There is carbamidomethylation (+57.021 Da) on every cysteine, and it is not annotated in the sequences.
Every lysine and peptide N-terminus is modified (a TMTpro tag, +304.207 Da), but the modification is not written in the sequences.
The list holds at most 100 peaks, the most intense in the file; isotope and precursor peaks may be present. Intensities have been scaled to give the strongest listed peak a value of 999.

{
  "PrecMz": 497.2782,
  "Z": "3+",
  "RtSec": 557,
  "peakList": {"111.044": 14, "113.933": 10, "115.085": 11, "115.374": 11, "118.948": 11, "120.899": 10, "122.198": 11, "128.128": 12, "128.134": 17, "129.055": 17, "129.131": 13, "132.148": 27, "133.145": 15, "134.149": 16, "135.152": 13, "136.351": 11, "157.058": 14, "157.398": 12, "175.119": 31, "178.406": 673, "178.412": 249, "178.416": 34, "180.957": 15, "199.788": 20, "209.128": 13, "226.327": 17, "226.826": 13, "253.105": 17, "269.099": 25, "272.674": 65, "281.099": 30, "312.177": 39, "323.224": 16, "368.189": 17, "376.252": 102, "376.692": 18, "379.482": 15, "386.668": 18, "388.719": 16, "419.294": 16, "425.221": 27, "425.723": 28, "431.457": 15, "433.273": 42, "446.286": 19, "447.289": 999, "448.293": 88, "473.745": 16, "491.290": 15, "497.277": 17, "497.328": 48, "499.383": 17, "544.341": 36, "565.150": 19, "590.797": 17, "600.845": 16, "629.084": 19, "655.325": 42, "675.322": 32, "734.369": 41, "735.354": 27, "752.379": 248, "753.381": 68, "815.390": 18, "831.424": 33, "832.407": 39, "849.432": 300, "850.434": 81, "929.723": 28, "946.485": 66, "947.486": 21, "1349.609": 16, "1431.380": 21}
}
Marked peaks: y1 +R at 175.119, y2 +H at 312.177, y5 +TQN at 655.325, y6 +P at 752.379, y6^2+ at 376.692, y7 +P at 849.432, y7^2+ at 425.221, y8 +P at 946.485, y8^2+ at 473.745, b1 +A at 376.252, b2 +A at 447.289, b3 +P at 544.341, y6-H2O at 734.369, y6-NH3 at 735.354, y7-H2O at 831.424, y7-NH3 at 832.407, a2 at 419.294, parent^3+ at 497.277, int PPTQNH at 675.322, tag reporter at 128.128, tag reporter at 128.134, tag reporter at 129.131, tag reporter at 132.148, tag reporter at 133.145, tag reporter at 134.149, tag reporter at 135.152, y7^2+ isotope at 425.723, b2 isotope at 448.293, y6 isotope at 753.381, y7 isotope at 850.434, y8 isotope at 947.486
Candidate sequences:
#1 AAPPPPTQNHR (very high)
PTMs: only the fixed ones; Chemical formula: C59[13C]7H105N19[15N]2O18; Precursor error: +0.4 ppm; Intensity explained: 60%; Cleavages seen: 8 of 10; Species: Homo sapiens; Precursor neutral mass: 1488.813 Da; Order not shown by the fragments: T7-N9

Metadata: Derived from Homo sapiens. The sample: strain: HCT116; material: cell lysate; extract: soluble fraction after 48-58 °C heat gradient; multiplexed treatments: water control, O-acetyl-ADP-ribose, ADP-ribose, nicotinamide, NAD, AMP (1 mM each). Digestion was done with trypsin. For these measurements the instrument was Orbitrap Fusion Lumos and fragmentation was done by HCD.